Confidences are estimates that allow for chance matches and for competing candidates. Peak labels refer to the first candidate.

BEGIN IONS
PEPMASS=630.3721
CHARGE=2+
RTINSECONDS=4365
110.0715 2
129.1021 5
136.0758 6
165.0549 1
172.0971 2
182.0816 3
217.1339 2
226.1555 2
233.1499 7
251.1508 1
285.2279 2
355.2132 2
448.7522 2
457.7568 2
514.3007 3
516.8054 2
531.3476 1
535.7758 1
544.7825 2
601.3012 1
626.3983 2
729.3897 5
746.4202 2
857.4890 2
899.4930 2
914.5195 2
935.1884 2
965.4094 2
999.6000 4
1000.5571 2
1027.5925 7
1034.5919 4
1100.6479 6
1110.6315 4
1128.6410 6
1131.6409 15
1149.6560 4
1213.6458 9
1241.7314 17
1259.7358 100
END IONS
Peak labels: b2 226.1555; y2 233.1499; b3-H2O 355.2132; b8-H2O++ 448.7522; b8++ 457.7568; b9++ 514.3007; y5 531.3476; int PFEQV 601.3012; b6 729.3897; b7 857.4890; b8 914.5195; a9 999.6000; b9 1027.5925; y9 1034.5919; a10 1100.6479; b10-H2O 1110.6315; b10 1128.6410; y10 1131.6409; p 1259.7358
Likeliest peptide: KPFEQVKGITL
Assignment confidence: secure, 99%
Elemental formula: C59H98N14O16; Calculated mass: 1258.7285 Da; Mass error: +0.9 ppm; Matched intensity: 72%; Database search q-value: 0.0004; Measured neutral mass: 1258.730 Da

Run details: organism=Homo sapiens. Experimental condition: material: primary tumor tissue (colon); clinical group: colorectal adenocarcinoma; extract: HLA class I peptides (W6/32 immunoprecipitation). The peptides went into the measurement without being digested by a protease. Source instrument: Orbitrap Ascend.